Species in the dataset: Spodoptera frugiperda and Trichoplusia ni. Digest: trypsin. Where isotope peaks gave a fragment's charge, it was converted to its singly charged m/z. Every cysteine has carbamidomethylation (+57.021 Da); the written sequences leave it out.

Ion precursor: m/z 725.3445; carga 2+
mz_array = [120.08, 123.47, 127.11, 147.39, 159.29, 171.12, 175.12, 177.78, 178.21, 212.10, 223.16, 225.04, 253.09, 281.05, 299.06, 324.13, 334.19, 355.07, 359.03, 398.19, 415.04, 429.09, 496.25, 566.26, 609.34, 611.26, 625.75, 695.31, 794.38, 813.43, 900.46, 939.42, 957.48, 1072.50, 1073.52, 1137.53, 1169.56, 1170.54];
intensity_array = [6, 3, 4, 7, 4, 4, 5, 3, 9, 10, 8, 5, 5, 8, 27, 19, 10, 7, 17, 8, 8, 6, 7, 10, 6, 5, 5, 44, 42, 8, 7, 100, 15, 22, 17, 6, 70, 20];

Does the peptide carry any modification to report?
Yes. To report: oxidation on M2.

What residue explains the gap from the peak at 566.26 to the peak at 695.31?
The gap is 129.05, which matches glutamate (E), residue mass 129.04.

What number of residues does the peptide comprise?
11 residues long.

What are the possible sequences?
LM(ox)HIPFEDFER
Confidence: very high, 99%
Lower-ranked matches: none

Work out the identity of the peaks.
F immonium 120.08
y1 175.12
b3-CH4SO 334.19
b3 398.19
y4 566.26
y5 695.31
y7 939.42

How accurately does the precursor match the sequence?
Calculated m/z: 725.3452; error: -1.0 ppm.

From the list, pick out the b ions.
b3.